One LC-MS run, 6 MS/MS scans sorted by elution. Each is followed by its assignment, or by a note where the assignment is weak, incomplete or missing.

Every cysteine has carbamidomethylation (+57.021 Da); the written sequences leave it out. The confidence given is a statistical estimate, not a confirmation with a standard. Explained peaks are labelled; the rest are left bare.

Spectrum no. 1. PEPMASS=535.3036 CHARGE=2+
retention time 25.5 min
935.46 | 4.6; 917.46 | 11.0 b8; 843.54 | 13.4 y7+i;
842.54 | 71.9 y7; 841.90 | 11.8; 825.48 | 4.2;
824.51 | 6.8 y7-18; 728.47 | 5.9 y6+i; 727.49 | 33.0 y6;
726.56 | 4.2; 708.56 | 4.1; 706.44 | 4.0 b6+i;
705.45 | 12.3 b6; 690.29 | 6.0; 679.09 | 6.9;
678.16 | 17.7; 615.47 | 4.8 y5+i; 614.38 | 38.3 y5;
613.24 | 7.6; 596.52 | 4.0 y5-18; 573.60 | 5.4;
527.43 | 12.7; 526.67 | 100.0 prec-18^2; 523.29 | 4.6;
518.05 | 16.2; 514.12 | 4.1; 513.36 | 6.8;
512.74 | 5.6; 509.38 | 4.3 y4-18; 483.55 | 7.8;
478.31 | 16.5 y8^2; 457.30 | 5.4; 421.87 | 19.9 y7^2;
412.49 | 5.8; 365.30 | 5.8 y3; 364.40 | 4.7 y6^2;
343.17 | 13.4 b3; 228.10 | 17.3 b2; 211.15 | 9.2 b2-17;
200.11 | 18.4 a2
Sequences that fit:
1. NLDISR[Label:13C(6)]PDK[Label:13C(6)] (99%)
Theoretical neutral mass: 1068.5966 Da
Species: Mus musculus
Order taken from the database: S5-R6, P7-D8

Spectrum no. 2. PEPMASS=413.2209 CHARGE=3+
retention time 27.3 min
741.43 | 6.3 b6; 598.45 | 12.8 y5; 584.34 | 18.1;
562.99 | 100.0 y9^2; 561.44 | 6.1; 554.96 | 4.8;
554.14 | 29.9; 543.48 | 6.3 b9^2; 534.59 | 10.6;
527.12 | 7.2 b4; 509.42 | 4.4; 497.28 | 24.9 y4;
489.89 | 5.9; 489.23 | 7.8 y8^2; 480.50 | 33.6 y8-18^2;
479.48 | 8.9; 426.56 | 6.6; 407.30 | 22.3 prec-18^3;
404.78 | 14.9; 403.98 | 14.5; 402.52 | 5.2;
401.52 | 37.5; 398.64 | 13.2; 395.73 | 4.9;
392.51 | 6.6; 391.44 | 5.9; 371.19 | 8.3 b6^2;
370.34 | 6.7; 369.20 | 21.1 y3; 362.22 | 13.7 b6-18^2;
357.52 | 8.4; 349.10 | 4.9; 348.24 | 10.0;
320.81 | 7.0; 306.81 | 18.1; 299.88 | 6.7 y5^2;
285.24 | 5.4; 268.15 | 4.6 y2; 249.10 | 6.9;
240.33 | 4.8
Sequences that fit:
1. IFHELTQTDK[Label:13C(6)] (99%)
Theoretical neutral mass: 1236.6446 Da
Species: Mus musculus
Order taken from the database: H3-E4

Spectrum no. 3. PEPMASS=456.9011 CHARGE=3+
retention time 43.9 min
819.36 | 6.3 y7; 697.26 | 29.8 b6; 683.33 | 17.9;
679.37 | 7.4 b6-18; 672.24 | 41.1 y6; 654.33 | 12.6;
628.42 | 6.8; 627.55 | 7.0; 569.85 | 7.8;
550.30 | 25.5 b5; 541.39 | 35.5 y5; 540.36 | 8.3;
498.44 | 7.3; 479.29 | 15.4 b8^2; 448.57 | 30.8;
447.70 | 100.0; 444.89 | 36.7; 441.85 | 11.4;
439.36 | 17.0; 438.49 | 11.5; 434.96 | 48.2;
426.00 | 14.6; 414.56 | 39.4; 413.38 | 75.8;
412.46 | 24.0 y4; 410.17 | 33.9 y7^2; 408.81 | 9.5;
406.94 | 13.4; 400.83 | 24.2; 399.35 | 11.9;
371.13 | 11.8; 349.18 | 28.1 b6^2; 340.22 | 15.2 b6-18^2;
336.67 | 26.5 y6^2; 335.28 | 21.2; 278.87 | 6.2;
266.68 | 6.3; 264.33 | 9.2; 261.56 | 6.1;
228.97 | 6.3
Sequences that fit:
1. EHGLIFMETSAK[Label:13C(6)] (85%)
Theoretical neutral mass: 1367.6851 Da
Order taken from the database: E1-I5, T9-K12

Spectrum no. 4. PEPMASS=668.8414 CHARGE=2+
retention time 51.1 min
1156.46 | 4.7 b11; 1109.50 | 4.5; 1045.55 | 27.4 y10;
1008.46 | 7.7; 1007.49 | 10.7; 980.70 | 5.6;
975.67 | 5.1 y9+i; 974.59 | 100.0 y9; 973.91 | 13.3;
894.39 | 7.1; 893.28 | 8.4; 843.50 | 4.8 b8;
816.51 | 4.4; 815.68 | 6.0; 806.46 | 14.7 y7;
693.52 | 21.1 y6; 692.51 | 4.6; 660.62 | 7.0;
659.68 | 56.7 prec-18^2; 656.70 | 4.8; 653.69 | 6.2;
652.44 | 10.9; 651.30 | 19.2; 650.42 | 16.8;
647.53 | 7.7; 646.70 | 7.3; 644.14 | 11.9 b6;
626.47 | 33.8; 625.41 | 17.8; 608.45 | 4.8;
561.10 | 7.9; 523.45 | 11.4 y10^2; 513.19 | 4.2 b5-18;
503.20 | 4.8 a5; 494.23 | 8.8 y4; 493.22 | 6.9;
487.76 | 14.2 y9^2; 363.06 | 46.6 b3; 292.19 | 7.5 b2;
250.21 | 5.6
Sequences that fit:
1. CMAPALAQEALR[Label:13C(6)] (99%)
Theoretical neutral mass: 1335.6735 Da
Species: Mus musculus
Order taken from the database: C1-M2, P4-A5, A7-Q8, E9-L11

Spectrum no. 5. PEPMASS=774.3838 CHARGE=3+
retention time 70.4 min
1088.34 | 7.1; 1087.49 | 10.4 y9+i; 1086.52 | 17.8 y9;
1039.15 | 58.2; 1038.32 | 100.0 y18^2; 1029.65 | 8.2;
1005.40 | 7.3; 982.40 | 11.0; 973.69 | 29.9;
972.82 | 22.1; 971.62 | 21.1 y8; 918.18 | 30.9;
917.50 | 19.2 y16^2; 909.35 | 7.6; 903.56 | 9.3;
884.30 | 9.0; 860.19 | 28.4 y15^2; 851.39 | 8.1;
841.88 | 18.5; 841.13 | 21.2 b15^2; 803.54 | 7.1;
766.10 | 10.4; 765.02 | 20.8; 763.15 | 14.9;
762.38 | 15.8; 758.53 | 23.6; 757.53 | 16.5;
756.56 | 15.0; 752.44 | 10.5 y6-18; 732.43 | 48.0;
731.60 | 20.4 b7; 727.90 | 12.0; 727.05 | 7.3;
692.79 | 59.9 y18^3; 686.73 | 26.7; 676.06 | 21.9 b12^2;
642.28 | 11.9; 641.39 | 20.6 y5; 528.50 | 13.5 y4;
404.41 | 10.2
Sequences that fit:
1. FVLQDGAHHMVDSNEISFIR[Label:13C(6)] (99%)
Theoretical neutral mass: 2320.1366 Da
Species: Mus musculus
Order taken from the database: F1-V2, L3-Q4, G6-A7, H8-V11, S13-E15, S17-R20

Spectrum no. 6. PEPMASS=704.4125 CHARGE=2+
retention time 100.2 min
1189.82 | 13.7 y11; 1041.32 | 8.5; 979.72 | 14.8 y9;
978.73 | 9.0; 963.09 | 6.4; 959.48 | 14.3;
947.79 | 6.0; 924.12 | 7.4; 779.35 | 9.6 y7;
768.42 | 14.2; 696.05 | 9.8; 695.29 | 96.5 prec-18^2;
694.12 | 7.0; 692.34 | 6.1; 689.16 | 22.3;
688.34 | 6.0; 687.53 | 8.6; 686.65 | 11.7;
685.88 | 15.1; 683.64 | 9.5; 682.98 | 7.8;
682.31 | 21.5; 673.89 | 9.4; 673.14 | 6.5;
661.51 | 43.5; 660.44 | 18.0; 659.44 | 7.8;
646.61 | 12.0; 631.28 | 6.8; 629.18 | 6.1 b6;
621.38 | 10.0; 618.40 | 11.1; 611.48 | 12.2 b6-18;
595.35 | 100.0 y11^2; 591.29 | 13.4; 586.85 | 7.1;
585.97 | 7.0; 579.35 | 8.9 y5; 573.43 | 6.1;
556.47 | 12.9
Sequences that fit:
1. MSPLSIVTVLVDK[Label:13C(6)] (35%)

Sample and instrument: The sample is from Mus musculus. Experimental condition: strain: TtT/GF; material: cultured cells; silac mix: vehicle (light) and TGFβ (heavy); fraction: fraction 8. Digestion was done with trypsin. Spectra from LTQ Orbitrap. MS2 resolution: low (0.5 m/z tolerance).